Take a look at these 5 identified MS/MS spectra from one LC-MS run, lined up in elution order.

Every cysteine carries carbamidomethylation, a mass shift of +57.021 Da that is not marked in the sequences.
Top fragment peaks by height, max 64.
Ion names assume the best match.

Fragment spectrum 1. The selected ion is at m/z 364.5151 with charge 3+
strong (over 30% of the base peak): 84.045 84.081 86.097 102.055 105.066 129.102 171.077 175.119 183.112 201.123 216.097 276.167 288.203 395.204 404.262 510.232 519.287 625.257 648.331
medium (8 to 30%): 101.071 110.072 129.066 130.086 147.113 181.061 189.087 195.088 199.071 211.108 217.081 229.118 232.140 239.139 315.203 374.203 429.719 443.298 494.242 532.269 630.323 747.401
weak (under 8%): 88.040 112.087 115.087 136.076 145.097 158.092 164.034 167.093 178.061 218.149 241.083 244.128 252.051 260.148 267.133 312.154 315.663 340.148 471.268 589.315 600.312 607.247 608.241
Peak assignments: {"y1": 175.119, "y2": 276.167, "y3": 404.262, "y4": 519.287, "y4++": 260.148, "y5": 648.331, "y6": 747.401, "y6++": 374.203, "b2": 216.097, "y1-NH3": 158.092, "y5-H2O": 630.323, "y5-H2O++": 315.663, "y7-H2O++": 429.719, "y8-NH3++": 494.242, "b2-NH3": 199.071, "imm E-H2O": 84.045, "imm K-NH3": 84.081, "imm D": 88.040, "imm Q": 101.071, "imm E": 102.055, "imm R-NH3": 112.087}
Possible sequences:
1. SQEVEDKTR, probability 99%
Error: -1.8 ppm; Measured neutral mass: 1090.523 Da; Residues whose order the peaks leave open: S1-Q2

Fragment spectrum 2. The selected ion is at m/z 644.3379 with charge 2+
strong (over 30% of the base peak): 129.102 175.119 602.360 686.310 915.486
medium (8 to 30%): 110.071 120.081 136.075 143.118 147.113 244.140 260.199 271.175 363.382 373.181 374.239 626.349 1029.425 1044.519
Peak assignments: {"y1": 175.119, "y5": 602.360, "y8": 915.486, "y9": 1044.519, "b2": 244.140, "b3": 373.181, "b6": 686.310, "y2-NH3": 271.175}
Possible sequences:
1. SREPTDTNVLR, probability 90%
Error: +2.6 ppm; Source protein: Tetratricopeptide repeat protein 9B (Ttc9b, Q9D6E4); Organism: Mus musculus; Measured neutral mass: 1286.661 Da; Residues whose order the peaks leave open: S1-R2, P4-D6, T7-L10

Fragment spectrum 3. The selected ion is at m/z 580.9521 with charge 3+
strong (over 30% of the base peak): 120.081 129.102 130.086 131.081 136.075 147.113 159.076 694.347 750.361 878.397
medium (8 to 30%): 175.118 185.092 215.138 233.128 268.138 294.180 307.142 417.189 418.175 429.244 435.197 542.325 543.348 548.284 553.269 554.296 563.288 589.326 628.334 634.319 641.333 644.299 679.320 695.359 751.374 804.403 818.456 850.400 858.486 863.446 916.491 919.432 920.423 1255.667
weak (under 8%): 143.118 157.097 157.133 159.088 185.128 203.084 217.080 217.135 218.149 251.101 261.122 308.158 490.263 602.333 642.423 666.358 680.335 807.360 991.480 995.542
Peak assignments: {"y1": 147.113, "y2": 307.142, "y3": 435.197, "y4": 548.284, "y5": 679.320, "y6": 750.361, "y7": 863.446, "b5": 644.299, "b6": 807.360, "b7": 878.397, "b8": 991.480, "y1-H2O": 129.102, "y1-NH3": 130.086, "y3-H2O": 417.189, "y3-NH3": 418.175, "a7": 850.400, "imm Y": 136.075}
Possible sequences:
1. ETRQEYALAMIQCK, probability 99%
Error: +0.6 ppm; Source protein: V-type proton ATPase subunit H (Atp6v1h, Q8BVE3); Organism: Mus musculus; Measured neutral mass: 1739.834 Da; Residues whose order the peaks leave open: E1-E5
Probable second peptide in the scan: SAASGIPYHSEVPVSLK (3+), giving b2 159.076, y5 543.348, y8 858.486, y9 995.542, y11 1255.667

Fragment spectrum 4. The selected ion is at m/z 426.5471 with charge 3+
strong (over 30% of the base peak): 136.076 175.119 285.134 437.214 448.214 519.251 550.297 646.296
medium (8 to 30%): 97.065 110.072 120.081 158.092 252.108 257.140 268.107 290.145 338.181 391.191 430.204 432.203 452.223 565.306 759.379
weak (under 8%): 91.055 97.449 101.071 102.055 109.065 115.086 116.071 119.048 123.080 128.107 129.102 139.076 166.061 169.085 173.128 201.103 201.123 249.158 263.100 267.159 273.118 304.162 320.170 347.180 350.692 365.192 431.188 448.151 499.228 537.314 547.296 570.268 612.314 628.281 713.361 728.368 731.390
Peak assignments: {"y1": 175.119, "y2": 304.162, "y3": 391.191, "y4": 448.214, "y5": 519.251, "b2": 285.134, "b3": 432.203, "b5": 646.296, "b6": 759.379, "y1-NH3": 158.092, "y4-H2O": 430.204, "y4-NH3": 431.188, "b5-H2O": 628.281, "a2": 257.140, "a6": 731.390, "int(HFVD)": 499.228, "imm E": 102.055, "imm H": 110.072, "imm F": 120.081}
Possible sequences:
1. FHFVDLAGSER, probability 99%
Error: -0.4 ppm; Measured neutral mass: 1276.619 Da; Residues whose order the peaks leave open: F1-H2, V4-D5

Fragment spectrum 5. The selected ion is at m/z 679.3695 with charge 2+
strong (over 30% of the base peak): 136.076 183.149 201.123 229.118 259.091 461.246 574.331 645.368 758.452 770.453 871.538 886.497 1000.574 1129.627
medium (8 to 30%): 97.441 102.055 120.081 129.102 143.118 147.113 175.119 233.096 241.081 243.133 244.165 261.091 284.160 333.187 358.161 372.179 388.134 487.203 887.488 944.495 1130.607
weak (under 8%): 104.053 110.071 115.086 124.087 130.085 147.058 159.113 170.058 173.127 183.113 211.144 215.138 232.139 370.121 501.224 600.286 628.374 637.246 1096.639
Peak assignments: {"y1": 175.119, "y2": 232.139, "y3": 333.187, "y4": 461.246, "y5": 574.331, "y6": 645.368, "y7": 758.452, "y8": 871.538, "y9": 1000.574, "y10": 1129.627, "b2": 229.118, "b3": 358.161, "b4": 487.203, "b5": 600.286, "a2": 201.123, "int(EL-CO)": 215.138, "int(EE-H2O)": 241.081, "int(EL)": 243.133, "int(EE)": 259.091, "int(EEE-H2O)": 370.121, "int(EEL)": 372.179, "int(EEE)": 388.134, "imm E": 102.055}
Possible sequences:
1. VEEELLALQTGR, probability 99%
Error: -0.3 ppm; Measured neutral mass: 1356.724 Da; Residues whose order the peaks leave open: V1-E2

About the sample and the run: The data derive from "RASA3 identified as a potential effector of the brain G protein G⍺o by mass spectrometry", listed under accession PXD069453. The biological source of the sample is Mus musculus. The sample: material: whole brain lysate immunoprecipitate; treatment: control IgG IP; extract: gel plug in-gel tryptic digest. Cleaved with trypsin. Measurements were performed with Q Exactive Plus as the instrument.